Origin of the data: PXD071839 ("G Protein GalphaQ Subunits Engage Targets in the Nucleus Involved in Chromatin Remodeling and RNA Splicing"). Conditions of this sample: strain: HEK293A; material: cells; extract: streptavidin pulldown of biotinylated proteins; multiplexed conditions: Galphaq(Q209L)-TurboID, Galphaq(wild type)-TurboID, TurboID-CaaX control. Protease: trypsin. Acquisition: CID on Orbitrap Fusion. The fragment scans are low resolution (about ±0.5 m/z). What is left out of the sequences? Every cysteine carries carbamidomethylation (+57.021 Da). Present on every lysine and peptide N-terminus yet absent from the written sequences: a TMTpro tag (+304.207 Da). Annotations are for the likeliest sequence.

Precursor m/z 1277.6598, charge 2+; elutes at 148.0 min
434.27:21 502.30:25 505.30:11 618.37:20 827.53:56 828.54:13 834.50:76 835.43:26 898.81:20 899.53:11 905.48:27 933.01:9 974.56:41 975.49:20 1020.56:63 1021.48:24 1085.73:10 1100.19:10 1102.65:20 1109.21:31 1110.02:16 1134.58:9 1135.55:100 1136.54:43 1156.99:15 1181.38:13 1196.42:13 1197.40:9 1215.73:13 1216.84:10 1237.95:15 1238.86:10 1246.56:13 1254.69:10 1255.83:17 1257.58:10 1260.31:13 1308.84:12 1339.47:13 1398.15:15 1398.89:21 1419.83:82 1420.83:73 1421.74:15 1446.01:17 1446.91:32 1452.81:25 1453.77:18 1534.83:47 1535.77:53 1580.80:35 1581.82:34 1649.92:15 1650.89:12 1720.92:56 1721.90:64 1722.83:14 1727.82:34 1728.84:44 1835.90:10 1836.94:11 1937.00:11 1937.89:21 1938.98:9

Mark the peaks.
b_1	434.27
y_4	502.30
b_2	505.30
b_3	618.37
y_7	827.53
y_7 M+1	828.54
b_5	834.50
b_5 M+1	835.43
b_6	905.48
y_8	974.56
y_8 M+1	975.49
b_7	1020.56
b_7 M+1	1021.48
y_9	1102.65
b_8	1135.55
b_8 M+1	1136.54
y_10	1215.73
y_10 M+1	1216.84
a_9 or y_11-H2O	1254.69
y_12	1419.83
y_12 M+1	1420.83
b_11	1452.81
b_11 M+1	1453.77
y_13	1534.83
y_13 M+1	1535.77
b_12	1580.80
b_12 M+1	1581.82
y_14	1649.92
y_14 M+1	1650.89
y_15	1720.92
y_15 M+1	1721.90
b_13	1727.82
b_13 M+1	1728.84
y_16	1835.90
y_16 M+1	1836.94
y_17	1937.00
b_15	1937.89
b_15 M+1	1938.98

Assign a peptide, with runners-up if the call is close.
EALTDADDFGLQFPLDLDVR, 99%

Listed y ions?
y4, y7, y8, y9, y10, y12, y13, y14, y15, y16 and y17.

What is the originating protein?
Phospholipid scramblase 3 (PLSCR3, Q9NRY6), residues 246 to 265.

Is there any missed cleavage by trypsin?
No site was missed.